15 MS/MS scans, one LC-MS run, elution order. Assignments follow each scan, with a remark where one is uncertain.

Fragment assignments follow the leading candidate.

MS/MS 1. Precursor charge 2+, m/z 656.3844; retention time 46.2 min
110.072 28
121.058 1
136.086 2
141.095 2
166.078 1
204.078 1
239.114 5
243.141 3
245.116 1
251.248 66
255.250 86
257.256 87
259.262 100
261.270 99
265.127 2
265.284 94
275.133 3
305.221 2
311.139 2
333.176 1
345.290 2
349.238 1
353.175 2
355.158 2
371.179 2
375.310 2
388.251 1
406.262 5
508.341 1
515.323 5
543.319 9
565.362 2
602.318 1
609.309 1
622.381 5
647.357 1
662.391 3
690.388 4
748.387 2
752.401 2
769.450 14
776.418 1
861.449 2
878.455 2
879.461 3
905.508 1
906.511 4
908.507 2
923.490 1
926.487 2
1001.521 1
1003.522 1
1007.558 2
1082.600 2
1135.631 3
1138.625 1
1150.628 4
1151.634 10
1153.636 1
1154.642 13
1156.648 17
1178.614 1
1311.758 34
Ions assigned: 1311.758 [prec] | 110.072 [imm(H)] | 769.450 [y5] | 543.319 [b2] | 406.262 [b1] | 622.381 [y4] | 515.323 [a2] | 906.511 [y6] | 690.388 [b3] | 662.391 [a3] | 861.449 [b6] | 565.362 [y3] | 508.341 [y2]
Peptide call: (+304.21)-THFGGGK(+304.21)
Confidence: probable, 90%
Mass error: -3.8 ppm
Neutral mass: 1310.754 Da

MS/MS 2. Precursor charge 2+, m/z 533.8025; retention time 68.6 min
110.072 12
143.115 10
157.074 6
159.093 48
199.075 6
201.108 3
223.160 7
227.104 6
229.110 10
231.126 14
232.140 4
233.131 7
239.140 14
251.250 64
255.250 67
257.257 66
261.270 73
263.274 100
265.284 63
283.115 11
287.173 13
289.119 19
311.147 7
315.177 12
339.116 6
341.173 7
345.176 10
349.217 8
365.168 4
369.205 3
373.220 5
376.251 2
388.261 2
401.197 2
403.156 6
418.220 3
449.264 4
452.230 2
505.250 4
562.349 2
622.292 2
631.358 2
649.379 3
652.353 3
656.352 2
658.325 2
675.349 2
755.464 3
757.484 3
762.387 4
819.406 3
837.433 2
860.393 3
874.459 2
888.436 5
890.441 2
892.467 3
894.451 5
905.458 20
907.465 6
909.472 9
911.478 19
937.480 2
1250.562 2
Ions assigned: 159.093 [imm(W)] | 505.250 [y4] | 449.264 [b2] | 232.140 [y2] | 649.379 [b4] | 892.467 [b6] | 418.220 [y3] | 675.349 [y6] | 631.358 [b4-H2O] | 658.325 [y6-NH3] | 562.349 [b3] | 401.197 [y3-NH3] | 874.459 [b6-H2O]
Peptide call: (+304.21)-SGISWGR
Confidence: probable, 90%
Mass error: +1.2 ppm
Taxon: Cricetulus griseus
Neutral mass: 1065.590 Da

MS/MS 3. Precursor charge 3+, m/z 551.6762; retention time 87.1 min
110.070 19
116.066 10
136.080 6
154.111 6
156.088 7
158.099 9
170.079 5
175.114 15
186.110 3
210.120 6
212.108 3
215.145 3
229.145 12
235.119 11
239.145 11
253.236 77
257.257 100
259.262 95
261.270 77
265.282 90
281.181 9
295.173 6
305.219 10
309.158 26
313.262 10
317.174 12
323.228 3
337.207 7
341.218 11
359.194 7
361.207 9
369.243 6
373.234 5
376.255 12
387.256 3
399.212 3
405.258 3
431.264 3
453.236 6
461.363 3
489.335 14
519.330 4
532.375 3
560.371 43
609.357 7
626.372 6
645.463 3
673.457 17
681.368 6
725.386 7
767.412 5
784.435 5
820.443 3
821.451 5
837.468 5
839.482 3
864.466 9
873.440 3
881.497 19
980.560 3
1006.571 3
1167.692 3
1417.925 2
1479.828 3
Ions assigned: 560.371 [b3] | 881.497 [y8] | 673.457 [b4] | 489.335 [b2] | 376.255 [b1] | 864.466 [y8-NH3] | 626.372 [y5] | 767.412 [y7-NH3] | 784.435 [y7] | 532.375 [a3] | 980.560 [y9] | 645.463 [a4]
Peptide call: (+304.21)-ALALVPGTPTRPR
Confidence: secure, 99%
Mass error: +0.6 ppm
Neutral mass: 1652.007 Da

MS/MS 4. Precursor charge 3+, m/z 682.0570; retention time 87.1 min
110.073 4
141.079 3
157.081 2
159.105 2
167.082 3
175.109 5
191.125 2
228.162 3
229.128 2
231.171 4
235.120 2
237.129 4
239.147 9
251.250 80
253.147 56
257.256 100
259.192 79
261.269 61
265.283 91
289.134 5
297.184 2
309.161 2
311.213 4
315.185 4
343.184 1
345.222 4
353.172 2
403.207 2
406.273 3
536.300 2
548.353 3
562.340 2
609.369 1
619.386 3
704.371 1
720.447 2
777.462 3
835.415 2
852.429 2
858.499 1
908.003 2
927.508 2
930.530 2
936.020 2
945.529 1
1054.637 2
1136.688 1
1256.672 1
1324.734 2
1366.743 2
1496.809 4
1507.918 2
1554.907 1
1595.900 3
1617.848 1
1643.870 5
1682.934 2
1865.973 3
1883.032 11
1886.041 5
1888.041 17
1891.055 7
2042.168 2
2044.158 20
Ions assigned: 2044.158 [prec] | 1643.870 [b11] | 1496.809 [b10] | 777.462 [y7] | 619.386 [y5] | 548.353 [y4] | 1595.900 [y12] | 720.447 [y6] | 536.300 [b3] | 1682.934 [y13] | 1324.734 [b8] | 835.415 [b6]
Peptide call: (+304.21)-GSSPSDK(+304.21)GTAFIIR
Confidence: probable, 90%
Mass error: -5.8 ppm
Neutral mass: 2043.149 Da

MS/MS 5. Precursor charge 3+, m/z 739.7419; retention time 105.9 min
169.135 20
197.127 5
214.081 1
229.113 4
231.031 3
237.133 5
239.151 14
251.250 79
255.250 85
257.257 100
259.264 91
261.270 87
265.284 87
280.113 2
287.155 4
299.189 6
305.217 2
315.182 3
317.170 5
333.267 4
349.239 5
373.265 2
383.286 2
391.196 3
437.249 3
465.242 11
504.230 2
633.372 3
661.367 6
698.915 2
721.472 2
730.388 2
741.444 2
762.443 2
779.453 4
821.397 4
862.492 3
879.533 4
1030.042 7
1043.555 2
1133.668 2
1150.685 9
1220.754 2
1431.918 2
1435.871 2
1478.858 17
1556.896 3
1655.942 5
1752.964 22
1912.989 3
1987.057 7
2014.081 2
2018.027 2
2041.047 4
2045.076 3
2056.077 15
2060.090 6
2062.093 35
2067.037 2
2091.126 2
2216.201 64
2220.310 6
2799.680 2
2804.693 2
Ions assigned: 1752.964 [y13] | 465.242 [b1] | 1150.685 [y8] | 661.367 [b3] | 879.533 [y5] | 821.397 [b4] | 633.372 [a3] | 437.249 [a1] | 698.915 [y10 2+] | 1133.668 [y8-NH3] | 305.217 [tag ion]
Peptide call: (+304.21)-C(+57.02)PVC(+57.02)FVGTITGNK(+304.21)R
Confidence: probable, 90%
Mass error: -0.7 ppm
Neutral mass: 2216.204 Da

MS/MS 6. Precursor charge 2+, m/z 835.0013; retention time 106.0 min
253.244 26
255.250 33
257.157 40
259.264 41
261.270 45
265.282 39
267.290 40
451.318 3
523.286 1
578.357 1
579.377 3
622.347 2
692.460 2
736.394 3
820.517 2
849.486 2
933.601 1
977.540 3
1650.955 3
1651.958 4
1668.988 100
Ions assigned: 1668.988 [prec] | 579.377 [y2] | 451.318 [y1] | 977.540 [b6] | 736.394 [b4] | 820.517 [y4] | 849.486 [b5] | 622.347 [b3] | 692.460 [y3] | 523.286 [b2] | 933.601 [y5]
Peptide call: (+304.21)-SMVNLQIQK(+304.21)
Confidence: probable, 90%
Mass error: -0.5 ppm
Neutral mass: 1667.988 Da

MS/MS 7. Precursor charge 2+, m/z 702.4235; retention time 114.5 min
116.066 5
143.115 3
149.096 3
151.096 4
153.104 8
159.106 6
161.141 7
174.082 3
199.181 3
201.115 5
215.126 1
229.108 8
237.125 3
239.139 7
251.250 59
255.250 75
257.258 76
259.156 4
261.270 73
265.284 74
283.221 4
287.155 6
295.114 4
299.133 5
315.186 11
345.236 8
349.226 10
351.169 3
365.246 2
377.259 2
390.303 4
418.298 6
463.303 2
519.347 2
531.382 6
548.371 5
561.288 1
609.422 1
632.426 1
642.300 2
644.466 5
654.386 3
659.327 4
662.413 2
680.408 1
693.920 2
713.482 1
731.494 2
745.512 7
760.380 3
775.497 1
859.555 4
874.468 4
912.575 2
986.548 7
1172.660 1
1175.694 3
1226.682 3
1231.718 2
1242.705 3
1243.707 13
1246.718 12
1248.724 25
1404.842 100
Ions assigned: 986.548 [y10] | 745.512 [b4] | 418.298 [b1] | 531.382 [b2] | 644.466 [b3] | 659.327 [y7] | 390.303 [a1] | 760.380 [y8] | 642.300 [y7-NH3]
Peptide call: (+304.21)-ILLTPMAAGGR
Confidence: probable, 90%
Mass error: +2.4 ppm
Neutral mass: 1402.832 Da

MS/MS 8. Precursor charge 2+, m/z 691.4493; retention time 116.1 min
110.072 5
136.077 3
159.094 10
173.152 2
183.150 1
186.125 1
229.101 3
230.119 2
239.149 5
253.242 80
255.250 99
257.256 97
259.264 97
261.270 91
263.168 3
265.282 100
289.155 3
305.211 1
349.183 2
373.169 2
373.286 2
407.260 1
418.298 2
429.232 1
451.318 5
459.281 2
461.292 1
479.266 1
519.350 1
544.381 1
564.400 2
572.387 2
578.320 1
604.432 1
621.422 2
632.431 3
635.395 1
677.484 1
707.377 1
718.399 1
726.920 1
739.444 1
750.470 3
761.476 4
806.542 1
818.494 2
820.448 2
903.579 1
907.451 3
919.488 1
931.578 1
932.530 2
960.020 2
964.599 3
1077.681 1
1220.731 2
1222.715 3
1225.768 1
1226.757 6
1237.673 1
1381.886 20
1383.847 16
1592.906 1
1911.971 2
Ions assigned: 1381.886 [prec] | 451.318 [y1] | 761.476 [b4] | 750.470 [y4] | 632.431 [b3] | 964.599 [y6] | 621.422 [y3] | 418.298 [b1] | 564.400 [y2] | 818.494 [b5] | 604.432 [a3] | 931.578 [b6] | 519.350 [b2] | 903.579 [a6]
Peptide call: (+304.21)-LTLEGIK(+304.21)
Confidence: favoured, 80%
Could also be: (+304.21)-LTLEGLK(+304.21), outside chance, 10%
Neutral mass: 1380.884 Da

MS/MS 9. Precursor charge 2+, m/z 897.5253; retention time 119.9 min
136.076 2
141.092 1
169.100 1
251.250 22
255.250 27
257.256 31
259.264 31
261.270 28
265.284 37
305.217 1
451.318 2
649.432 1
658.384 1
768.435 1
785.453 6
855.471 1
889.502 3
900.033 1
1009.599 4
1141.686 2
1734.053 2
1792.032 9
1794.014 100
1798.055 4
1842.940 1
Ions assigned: 785.453 [b4] | 1009.599 [y6] | 136.076 [imm(Y)] | 451.318 [y1] | 658.384 [a3] | 305.217 [tag ion]
Peptide call: (+304.21)-AFYVPAQYVK(+304.21)
Confidence: uncertain, 60%
Neutral mass: 1793.036 Da

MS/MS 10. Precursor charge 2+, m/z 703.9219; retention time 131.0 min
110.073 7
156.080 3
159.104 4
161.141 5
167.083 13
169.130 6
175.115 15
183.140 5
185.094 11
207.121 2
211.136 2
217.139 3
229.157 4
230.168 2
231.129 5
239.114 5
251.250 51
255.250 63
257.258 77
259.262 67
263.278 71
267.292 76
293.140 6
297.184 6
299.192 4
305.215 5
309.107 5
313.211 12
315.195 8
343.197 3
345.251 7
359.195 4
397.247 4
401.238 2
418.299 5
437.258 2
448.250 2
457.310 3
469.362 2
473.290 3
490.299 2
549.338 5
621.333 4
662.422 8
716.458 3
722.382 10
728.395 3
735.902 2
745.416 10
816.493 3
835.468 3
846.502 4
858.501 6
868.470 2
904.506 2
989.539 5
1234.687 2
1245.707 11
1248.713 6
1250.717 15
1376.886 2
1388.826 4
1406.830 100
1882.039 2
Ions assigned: 1406.830 [prec] | 745.416 [y7] | 662.422 [b3] | 858.501 [y8] | 418.299 [b1] | 305.215 [tag ion] | 989.539 [y9] | 549.338 [b2] | 846.502 [b5] | 728.395 [y7-NH3] | 448.250 [y4]
Peptide call: (+304.21)-LMLPSLVSSR
Confidence: probable, 90%
Mass error: +0.3 ppm
Neutral mass: 1405.829 Da

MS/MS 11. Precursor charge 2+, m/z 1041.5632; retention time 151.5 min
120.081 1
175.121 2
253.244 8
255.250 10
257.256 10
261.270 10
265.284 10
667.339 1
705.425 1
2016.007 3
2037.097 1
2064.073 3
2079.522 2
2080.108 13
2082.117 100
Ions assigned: 2082.117 [prec] | 175.121 [y1] | 705.425 [b3] | 667.339 [y5]
Peptide call: (+304.21)-ITWPNGLTLDYVTER
Confidence: uncertain, 60%
Neutral mass: 2081.112 Da

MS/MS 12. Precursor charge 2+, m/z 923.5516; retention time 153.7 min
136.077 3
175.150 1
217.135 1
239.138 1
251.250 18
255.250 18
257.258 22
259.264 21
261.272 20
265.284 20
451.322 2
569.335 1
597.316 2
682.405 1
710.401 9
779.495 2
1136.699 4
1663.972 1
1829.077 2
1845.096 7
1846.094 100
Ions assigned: 1846.094 [prec] | 710.401 [b3] | 1136.699 [y7] | 136.077 [imm(Y)] | 597.316 [b2] | 779.495 [y4] | 451.322 [y1] | 569.335 [a2] | 682.405 [a3]
Peptide call: (+304.21)-EYLPFLNTLK(+304.21)
Confidence: probable, 90%
Mass error: -0.6 ppm
Taxon: Cricetulus griseus
Neutral mass: 1845.089 Da

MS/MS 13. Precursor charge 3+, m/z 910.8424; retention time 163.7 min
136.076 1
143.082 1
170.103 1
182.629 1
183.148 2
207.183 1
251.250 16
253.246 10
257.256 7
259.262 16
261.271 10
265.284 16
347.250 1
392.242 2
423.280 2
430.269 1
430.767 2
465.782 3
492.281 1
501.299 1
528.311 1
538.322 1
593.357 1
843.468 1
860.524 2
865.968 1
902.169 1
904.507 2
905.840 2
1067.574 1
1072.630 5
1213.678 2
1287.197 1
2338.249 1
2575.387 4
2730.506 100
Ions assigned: 2730.506 [prec] | 1072.630 [b9] | 392.242 [b1] | 136.076 [imm(Y)] | 538.322 [y7-H2O 2+]
Peptide call: (+304.21)-SPISVAAAAIYMASQASAEK(+304.21)R
Confidence: uncertain, 60%
Neutral mass: 2729.505 Da

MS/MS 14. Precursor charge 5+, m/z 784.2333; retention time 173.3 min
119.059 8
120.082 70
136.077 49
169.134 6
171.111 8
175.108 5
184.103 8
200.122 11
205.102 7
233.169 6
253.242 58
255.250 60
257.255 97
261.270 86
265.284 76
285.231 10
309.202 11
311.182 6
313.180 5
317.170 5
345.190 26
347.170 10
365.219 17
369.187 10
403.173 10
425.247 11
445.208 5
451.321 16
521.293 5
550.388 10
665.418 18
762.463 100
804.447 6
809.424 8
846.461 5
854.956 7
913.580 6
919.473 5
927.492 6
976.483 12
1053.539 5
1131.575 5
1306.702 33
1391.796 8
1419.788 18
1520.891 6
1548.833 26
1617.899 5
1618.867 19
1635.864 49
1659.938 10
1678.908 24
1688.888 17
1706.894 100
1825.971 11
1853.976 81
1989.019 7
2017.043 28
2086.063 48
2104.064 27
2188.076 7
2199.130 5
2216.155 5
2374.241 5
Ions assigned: 1706.894 [b13] | 762.463 [y4] | 1853.976 [b14] | 120.082 [imm(F)] | 1635.864 [b12] | 136.077 [imm(Y)] | 2086.063 [b16-H2O] | 1306.702 [b9] | 2017.043 [b15] | 2104.064 [b16] | 1548.833 [b11] | 1678.908 [a13] | 1618.867 [b12-NH3] | 665.418 [y3] | 1419.788 [b10] | 1688.888 [b13-H2O] | 451.321 [y1] | 1825.971 [a14] | 550.388 [y2] | 369.187 [int DRP] | 809.424 [b12-H2O 2+] | 171.111 [int GL] | 1391.796 [a10] | 927.492 [b14 2+] | 2199.130 [b17-H2O]
Peptide call: (+304.21)-ASLDRPFTNLESAFYSIVGLNSLGAQVPDVK(+304.21)
Confidence: probable, 90%
Mass error: +1.8 ppm
Neutral mass: 3916.130 Da

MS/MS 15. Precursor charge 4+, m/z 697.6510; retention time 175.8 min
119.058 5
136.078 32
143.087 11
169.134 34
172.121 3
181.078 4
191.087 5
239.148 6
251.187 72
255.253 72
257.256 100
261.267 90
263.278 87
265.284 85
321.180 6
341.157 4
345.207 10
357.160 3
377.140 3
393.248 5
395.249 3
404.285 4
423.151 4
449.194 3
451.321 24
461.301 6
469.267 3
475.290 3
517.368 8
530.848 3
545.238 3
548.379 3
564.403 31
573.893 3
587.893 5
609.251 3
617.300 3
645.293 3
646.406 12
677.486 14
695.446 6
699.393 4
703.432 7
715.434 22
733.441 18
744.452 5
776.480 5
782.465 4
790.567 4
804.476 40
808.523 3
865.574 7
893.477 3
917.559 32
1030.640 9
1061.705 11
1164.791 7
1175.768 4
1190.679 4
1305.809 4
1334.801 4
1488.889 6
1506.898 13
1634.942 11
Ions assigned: 804.476 [b5] | 136.078 [imm(Y)] | 917.559 [b6] | 564.403 [y2] | 451.321 [y1] | 715.434 [b4-H2O] | 733.441 [b4] | 677.486 [y3] | 646.406 [b3] | 1030.640 [b7] | 517.368 [b2] | 776.480 [a5] | 790.567 [y4] | 404.285 [b1] | 1190.679 [b8] | 357.160 [int C(+57.02)PV] | 645.293 [int PVTSME]
Peptide call: (+304.21)-VLESALLC(+57.02)PVTSMEYILLK(+304.21)
Confidence: secure, 99%
Mass error: -2.7 ppm
Neutral mass: 2786.575 Da

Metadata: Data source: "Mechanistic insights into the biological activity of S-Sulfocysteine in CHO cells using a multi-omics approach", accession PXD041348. Source organism: Cricetulus griseus. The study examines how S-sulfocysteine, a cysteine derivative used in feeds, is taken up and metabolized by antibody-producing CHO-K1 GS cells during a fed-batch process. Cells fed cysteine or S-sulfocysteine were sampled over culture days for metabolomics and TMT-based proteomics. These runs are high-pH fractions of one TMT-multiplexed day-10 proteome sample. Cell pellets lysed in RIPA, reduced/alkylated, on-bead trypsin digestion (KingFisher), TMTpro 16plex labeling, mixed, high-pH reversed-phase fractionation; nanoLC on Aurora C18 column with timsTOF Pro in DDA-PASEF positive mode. The digest was prepared with trypsin. The measurements were made on timsTOF Pro.